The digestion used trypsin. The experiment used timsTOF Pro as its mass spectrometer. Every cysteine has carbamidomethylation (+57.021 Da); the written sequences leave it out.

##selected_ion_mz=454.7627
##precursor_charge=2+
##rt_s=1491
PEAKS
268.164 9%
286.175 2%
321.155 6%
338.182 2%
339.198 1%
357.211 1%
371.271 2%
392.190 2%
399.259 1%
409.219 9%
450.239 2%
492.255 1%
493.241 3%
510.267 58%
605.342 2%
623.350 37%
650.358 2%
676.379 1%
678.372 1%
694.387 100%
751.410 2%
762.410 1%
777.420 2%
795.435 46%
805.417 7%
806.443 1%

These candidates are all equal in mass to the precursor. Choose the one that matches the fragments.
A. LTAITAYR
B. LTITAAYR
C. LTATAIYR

LTAITAYR, candidate A. Matched b and y ions per candidate: 8 for A, 4 for B and 5 for C.

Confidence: confident, 99%
Labelled peaks:
y6	694.387
y4	510.267
y7	795.435
y5	623.350
y3	409.219
b3-H2O	268.164
y2-NH3	321.155
y4-NH3	493.241
y7-H2O	777.420
y2	338.182
y5-H2O	605.342
y3-NH3	392.190
b3	286.175
y4-H2O	492.255
y6-H2O	676.379
b4	399.259
int(AITA)	357.211